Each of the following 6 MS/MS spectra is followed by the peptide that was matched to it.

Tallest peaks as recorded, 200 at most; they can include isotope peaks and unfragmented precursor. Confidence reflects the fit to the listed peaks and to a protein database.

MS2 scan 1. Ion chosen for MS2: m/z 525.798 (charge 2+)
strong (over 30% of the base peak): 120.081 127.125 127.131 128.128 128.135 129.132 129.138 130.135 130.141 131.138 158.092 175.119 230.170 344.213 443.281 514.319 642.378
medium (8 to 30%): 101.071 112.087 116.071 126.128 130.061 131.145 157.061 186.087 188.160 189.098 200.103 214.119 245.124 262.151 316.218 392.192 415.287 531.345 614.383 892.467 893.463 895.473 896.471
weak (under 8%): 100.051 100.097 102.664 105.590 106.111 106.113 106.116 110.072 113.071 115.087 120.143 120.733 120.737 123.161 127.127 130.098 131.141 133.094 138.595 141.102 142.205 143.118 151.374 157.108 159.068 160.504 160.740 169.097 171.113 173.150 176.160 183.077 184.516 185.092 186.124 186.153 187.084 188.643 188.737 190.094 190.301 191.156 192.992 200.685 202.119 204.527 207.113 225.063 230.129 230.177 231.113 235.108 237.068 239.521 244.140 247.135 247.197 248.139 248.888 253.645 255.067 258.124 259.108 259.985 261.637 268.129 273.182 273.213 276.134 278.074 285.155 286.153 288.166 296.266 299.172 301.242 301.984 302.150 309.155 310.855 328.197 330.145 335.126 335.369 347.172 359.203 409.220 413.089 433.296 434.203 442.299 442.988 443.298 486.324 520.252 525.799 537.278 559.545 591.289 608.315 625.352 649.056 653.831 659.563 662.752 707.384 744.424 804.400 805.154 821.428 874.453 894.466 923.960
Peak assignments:
- imm(Q), 101.071
- imm(R-NH3), 112.087
- imm(F), 120.081
- reporter, 126.128
- reporter, 127.125
- reporter, 127.127
- reporter, 127.131
- reporter, 128.128
- reporter, 128.135
- reporter, 129.132
- reporter, 129.138
- reporter, 130.135
- reporter, 130.141
- reporter, 131.138
- reporter, 131.141
- reporter, 131.145
- int(VA-CO), 143.118
- y1-H2O, 157.108
- y1-NH3, 158.092
- int(VA), 171.113
- y1, 175.119
- int(AQ), 200.103
- int(FS-CO), 207.113
- whole tag, 230.170
- int(FS), 235.108
- y2-H2O, 244.140
- y2-NH3, 245.124
- int(QF-CO), 248.139
- y2, 262.151
- int(QF), 276.134
- int(VAQ), 299.172
- a1, 316.218
- b1, 344.213
- int(AQF), 347.172
- y3-NH3, 392.192
- y3, 409.220
- a2, 415.287
- int(AQFS), 434.203
- b2, 443.281
- a3, 486.324
- b3, 514.319
- y4-NH3, 520.252
- p++, 525.799
- y4, 537.278
- y5-NH3, 591.289
- y5, 608.315
- a4, 614.383
- b4-NH3, 625.352
- b4, 642.378
- y6, 707.384
Likeliest peptide: [TMT6plex]-NVAQFSR
Assignment confidence: 0.99
Alternatives: none in contention
Measured neutral mass: 1049.581 Da

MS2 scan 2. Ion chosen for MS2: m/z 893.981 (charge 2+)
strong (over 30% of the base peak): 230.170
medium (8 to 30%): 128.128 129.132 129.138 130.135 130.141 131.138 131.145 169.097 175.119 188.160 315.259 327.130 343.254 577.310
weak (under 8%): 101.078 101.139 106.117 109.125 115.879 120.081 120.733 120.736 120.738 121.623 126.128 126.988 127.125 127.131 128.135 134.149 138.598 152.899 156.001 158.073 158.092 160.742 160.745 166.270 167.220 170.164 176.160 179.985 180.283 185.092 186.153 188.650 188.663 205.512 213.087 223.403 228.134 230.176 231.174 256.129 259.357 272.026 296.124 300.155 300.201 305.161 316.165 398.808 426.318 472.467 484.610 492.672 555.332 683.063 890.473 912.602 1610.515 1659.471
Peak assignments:
- imm(F), 120.081
- reporter, 126.128
- reporter, 127.125
- reporter, 127.131
- reporter, 128.128
- reporter, 128.135
- reporter, 129.132
- reporter, 129.138
- reporter, 130.135
- reporter, 130.141
- reporter, 131.138
- reporter, 131.145
- y1-NH3, 158.092
- y1, 175.119
- whole tag, 230.170
- whole tag iso1, 231.174
- y2-NH3, 305.161
- a1, 315.259
- b1, 343.254
- b3, 555.332
- y5, 577.310
- y8, 890.473
Likeliest peptide: [TMT6plex]-IPDNLDAIESPAFR
Assignment confidence: 0.90
Alternatives: none in contention
Measured neutral mass: 1785.947 Da

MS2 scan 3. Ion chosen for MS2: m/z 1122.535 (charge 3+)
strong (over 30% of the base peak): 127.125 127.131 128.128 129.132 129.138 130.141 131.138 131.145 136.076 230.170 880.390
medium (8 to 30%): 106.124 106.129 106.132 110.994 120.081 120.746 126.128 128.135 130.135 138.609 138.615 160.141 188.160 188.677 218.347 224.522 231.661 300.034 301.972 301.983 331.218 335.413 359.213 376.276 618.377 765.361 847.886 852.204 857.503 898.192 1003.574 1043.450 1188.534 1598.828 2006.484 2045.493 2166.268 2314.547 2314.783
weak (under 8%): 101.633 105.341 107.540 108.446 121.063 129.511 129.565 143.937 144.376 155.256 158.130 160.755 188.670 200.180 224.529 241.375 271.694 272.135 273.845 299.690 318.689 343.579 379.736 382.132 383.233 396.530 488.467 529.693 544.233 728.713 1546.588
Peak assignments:
- imm(F), 120.081
- reporter, 126.128
- reporter, 127.125
- reporter, 127.131
- reporter, 128.128
- reporter, 128.135
- reporter, 129.132
- reporter, 129.138
- reporter, 130.135
- reporter, 130.141
- reporter, 131.138
- reporter, 131.145
- imm(Y), 136.076
- whole tag, 230.170
- a1, 331.218
- b1, 359.213
- y1, 376.276
- y5, 618.377
- b4, 765.361
- y8, 857.503
- b5, 880.390
- b6, 1043.450
- b17-H2O++, 1188.534
Likeliest peptide: [TMT6plex]-EYQDDYMFSEITEEVERDPAAGGGAK[TMT6plex]
Assignment confidence: 0.90
Alternatives: none in contention
Measured neutral mass: 3364.583 Da

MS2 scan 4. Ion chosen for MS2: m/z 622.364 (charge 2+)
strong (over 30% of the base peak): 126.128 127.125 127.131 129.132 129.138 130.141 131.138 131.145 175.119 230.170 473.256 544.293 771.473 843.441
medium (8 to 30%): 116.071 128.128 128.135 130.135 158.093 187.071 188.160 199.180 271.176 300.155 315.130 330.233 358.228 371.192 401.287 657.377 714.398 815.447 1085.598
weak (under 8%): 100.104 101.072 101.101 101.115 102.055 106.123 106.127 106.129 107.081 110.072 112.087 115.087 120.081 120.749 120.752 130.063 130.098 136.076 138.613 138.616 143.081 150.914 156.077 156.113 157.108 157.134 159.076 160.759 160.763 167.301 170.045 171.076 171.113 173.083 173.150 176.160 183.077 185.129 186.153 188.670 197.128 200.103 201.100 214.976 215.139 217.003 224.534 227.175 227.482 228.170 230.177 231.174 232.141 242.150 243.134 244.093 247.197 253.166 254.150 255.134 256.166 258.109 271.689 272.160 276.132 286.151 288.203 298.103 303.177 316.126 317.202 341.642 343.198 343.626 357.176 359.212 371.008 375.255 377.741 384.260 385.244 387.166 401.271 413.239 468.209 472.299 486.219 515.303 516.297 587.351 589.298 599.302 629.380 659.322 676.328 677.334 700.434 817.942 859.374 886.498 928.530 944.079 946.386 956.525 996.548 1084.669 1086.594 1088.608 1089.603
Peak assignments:
- imm(Q), 101.072
- imm(E), 102.055
- imm(R-NH3), 112.087
- reporter, 126.128
- reporter, 127.125
- reporter, 127.131
- reporter, 128.128
- reporter, 128.135
- reporter, 129.132
- reporter, 129.138
- reporter, 130.135
- reporter, 130.141
- reporter, 131.138
- reporter, 131.145
- y1-H2O, 157.108
- int(AI-CO), 157.134
- y1-NH3, 158.093
- int(DA-CO), 159.076
- int(IG), 171.113
- y1, 175.119
- int(AI), 185.129
- int(DA), 187.071
- int(LI-CO), 199.180
- int(EL-CO), 215.139
- int(LI), 227.175
- whole tag, 230.170
- whole tag iso1, 231.174
- int(AIG), 242.150
- int(EL), 243.134
- y2-NH3, 271.176
- y2, 288.203
- int(DAI), 300.155
- a1, 330.233
- int(DAIG), 357.176
- b1, 358.228
- int(AIGE), 371.192
- y3-NH3, 384.260
- y3, 401.287
- int(IGEL), 413.239
- b2, 473.256
- a3, 516.297
- b3, 544.293
- y5, 587.351
- a4, 629.380
- b4, 657.377
- y6, 700.434
- b5, 714.398
- y7, 771.473
- a6, 815.447
- b6, 843.441
- y8, 886.498
- a7, 928.530
- b7, 956.525
Likeliest peptide: [TMT6plex]-QDAIGELIR
Assignment confidence: 0.99
Alternatives: none in contention
Measured neutral mass: 1242.713 Da

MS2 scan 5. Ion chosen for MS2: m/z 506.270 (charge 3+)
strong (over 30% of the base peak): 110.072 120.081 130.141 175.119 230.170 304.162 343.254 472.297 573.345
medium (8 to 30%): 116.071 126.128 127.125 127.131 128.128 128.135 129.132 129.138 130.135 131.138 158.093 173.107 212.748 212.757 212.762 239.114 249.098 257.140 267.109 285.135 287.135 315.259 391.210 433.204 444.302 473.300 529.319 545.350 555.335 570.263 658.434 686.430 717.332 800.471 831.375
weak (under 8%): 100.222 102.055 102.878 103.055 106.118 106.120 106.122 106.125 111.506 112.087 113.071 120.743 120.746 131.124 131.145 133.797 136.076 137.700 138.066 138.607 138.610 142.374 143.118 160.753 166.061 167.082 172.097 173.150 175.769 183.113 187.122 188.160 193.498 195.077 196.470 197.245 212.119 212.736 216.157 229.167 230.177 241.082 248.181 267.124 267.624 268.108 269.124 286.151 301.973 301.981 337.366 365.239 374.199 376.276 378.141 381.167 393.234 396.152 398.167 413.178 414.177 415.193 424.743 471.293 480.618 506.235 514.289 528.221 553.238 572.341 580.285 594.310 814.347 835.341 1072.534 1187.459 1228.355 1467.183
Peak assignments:
- imm(E), 102.055
- imm(H), 110.072
- imm(R-NH3), 112.087
- imm(F), 120.081
- reporter, 126.128
- reporter, 127.125
- reporter, 127.131
- reporter, 128.128
- reporter, 128.135
- reporter, 129.132
- reporter, 129.138
- reporter, 130.135
- reporter, 130.141
- reporter, 131.138
- reporter, 131.145
- y1-NH3, 158.093
- y1, 175.119
- whole tag, 230.170
- int(HE-CO), 239.114
- int(HE-H2O), 249.098
- int(FH-CO), 257.140
- int(HE), 267.109
- int(FH), 285.135
- y2-H2O, 286.151
- y2-NH3, 287.135
- y2, 304.162
- a1, 315.259
- b1, 343.254
- int(HEE-H2O), 378.141
- int(HEE), 396.152
- int(FHE), 414.177
- y3-H2O, 415.193
- y3, 433.204
- a2, 444.302
- b2, 472.297
- b2 iso1, 473.300
- int(NFHE), 528.221
- a3, 545.350
- y4-NH3, 553.238
- b3-H2O, 555.335
- y4, 570.263
- b3, 573.345
- a4, 658.434
- b4, 686.430
- y5, 717.332
- b5, 800.471
- y6-NH3, 814.347
- y6, 831.375
Likeliest peptide: [TMT6plex]-IETINFHEER
Assignment confidence: 0.99
Alternatives: none in contention
Measured neutral mass: 1515.788 Da

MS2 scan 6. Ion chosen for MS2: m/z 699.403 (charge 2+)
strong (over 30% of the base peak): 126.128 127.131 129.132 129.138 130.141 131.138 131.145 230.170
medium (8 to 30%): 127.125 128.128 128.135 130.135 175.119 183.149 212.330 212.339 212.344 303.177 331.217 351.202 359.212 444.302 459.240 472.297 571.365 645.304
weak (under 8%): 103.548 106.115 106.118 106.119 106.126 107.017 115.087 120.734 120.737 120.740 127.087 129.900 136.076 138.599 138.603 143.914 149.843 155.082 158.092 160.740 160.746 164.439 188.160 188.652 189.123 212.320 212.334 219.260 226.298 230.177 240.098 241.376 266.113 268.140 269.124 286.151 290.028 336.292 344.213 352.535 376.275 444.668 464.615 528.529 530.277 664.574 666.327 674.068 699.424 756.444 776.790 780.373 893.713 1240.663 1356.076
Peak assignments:
- reporter, 126.128
- reporter, 127.125
- reporter, 127.131
- reporter, 128.128
- reporter, 128.135
- reporter, 129.132
- reporter, 129.138
- reporter, 130.135
- reporter, 130.141
- reporter, 131.138
- reporter, 131.145
- y1-NH3, 158.092
- y1, 175.119
- whole tag, 230.170
- y2-NH3, 286.151
- y2, 303.177
- a1, 331.217
- b1, 359.212
- a2, 444.302
- b2, 472.297
- b3, 571.365
- b5, 756.444
Likeliest peptide: [TMT6plex]-ELVQGPIEQR
Assignment confidence: 0.99
Alternatives: none in contention
Measured neutral mass: 1396.791 Da

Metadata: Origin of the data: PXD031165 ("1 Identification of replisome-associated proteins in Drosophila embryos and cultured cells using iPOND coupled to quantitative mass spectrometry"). Species sampled: Drosophila melanogaster. iPOND (isolation of proteins on nascent DNA) coupled to TMT quantitative proteomics was used to identify replication fork-associated proteins in post-MZT Drosophila embryos and cultured S2 cells. EdU pulse-labelled samples were compared with thymidine chase controls across biological replicates multiplexed in one TMT experiment per system. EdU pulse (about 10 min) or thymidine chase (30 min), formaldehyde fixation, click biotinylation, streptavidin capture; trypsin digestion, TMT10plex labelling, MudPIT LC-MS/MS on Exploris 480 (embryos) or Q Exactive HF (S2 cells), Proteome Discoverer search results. Conditions of this sample: material: whole embryos; time: 3-5 h after egg laying (post-MZT); extract: iPOND streptavidin pull-down of EdU-labelled nascent chromatin; multiplexed conditions: EdU pulse and thymidine chase replicates. Peptides were generated by digestion with trypsin. Fragmentation was carried out by HCD.